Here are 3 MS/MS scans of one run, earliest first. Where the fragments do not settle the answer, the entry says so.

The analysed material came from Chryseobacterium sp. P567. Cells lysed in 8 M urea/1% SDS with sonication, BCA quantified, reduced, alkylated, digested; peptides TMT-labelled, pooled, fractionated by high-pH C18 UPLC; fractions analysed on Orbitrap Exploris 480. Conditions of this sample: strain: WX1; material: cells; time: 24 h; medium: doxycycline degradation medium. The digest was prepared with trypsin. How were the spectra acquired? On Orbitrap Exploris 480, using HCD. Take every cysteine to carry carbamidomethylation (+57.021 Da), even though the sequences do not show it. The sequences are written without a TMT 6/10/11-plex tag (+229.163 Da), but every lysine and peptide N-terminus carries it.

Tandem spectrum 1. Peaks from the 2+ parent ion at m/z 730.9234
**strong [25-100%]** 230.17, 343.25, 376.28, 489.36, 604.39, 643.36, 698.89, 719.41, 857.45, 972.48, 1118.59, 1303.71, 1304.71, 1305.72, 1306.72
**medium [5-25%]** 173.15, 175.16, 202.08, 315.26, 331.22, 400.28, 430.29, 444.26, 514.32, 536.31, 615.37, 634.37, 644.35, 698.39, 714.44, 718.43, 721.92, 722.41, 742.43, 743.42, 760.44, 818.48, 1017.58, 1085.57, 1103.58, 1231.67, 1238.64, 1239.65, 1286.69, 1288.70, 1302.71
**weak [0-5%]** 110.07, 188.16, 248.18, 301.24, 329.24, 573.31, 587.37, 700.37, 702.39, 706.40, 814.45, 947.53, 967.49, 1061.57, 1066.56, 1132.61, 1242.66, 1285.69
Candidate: VDEAVAAAEK
Confidence in the match: 75%
Assignments: 230.17 is whole tag, 376.28 is y1, 722.41 is parent-NH3++, 721.92 is parent-H2O++, 743.42 is b5, 644.35 is b4, 1085.57 is b9, 444.26 is b2, 718.43 is y5, 1017.58 is y8, 814.45 is b6, 301.24 is a1, 1132.61 is y9, 573.31 is b3, 329.24 is b1

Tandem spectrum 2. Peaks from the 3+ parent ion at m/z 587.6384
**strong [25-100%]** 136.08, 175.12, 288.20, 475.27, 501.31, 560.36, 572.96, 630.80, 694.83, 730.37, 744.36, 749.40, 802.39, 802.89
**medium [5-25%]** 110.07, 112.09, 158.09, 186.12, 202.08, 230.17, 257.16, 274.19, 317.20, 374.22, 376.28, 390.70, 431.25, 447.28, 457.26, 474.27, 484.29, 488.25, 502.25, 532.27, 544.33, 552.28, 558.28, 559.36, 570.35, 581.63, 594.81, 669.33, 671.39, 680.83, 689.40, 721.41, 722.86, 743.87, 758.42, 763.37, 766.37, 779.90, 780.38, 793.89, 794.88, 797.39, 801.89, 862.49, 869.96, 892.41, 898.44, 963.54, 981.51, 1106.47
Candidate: SGTLTYEAADQVVR + a sodium ion in place of a proton (+21.982 Da) (site open)
Confidence in the match: 90%
Assignments: 175.12 is y1, 475.27 is b3, 136.08 is Y immonium, 501.31 is y4, 230.17 is whole tag, 689.40 is b5, 581.63 is parent-H2O+++, 758.42 is y7, 447.28 is a3, 722.86 is y13++, 570.35 is b4-H2O, 158.09 is y1-NH3, 671.39 is b5-H2O, 892.41 is y8-NH3, 457.26 is b3-H2O, 112.09 is R-NH3 immonium, 274.19 is y2, 484.29 is y4-NH3, 317.20 is b1, 257.16 is y2-NH3, 374.22 is b2

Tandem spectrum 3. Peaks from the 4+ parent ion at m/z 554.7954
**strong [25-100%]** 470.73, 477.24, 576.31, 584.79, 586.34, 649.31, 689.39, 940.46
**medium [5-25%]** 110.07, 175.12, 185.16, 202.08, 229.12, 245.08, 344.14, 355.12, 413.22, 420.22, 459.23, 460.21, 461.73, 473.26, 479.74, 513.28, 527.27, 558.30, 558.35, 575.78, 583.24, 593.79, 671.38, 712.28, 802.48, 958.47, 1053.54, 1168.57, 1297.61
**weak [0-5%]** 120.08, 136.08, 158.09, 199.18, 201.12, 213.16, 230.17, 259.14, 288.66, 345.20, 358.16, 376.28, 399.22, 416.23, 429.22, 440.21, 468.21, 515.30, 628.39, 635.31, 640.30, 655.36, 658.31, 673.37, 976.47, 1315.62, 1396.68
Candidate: DAGLST(-h2o)SDIDEVILVGGSTR
Confidence in the match: 40%
Alternatives: DAGLSTS(-h2o)DIDEVILVGGSTR (30%); DAGLSTSD(-h2o)IDEVILVGGSTR (15%)
Assignments for the first candidate: 477.24 is y5, 586.34 is b4, 576.31 is y6, 940.46 is b8-H2O, 689.39 is y7, 245.08 is internal DE, 473.26 is b3, 1053.54 is b9-H2O, 1297.61 is b11-H2O, 459.23 is y5-H2O, 420.22 is y4, 185.16 is internal VI-CO, 175.12 is y1, 958.47 is b8, 1168.57 is b10-H2O, 558.35 is a4, 558.30 is y6-H2O, 344.14 is internal DID, 229.12 is internal DI, 802.48 is y8, 460.21 is y5-NH3, 671.38 is y7-H2O, 673.37 is b5, 213.16 is internal VI, 259.14 is y2-NH3, 655.36 is b5-H2O, 201.12 is internal LS, 158.09 is y1-NH3, 358.16 is internal IDE, 345.20 is b1, 1396.68 is b12-H2O, 1315.62 is b11, 230.17 is whole tag, 288.66 is y6++, 416.23 is b2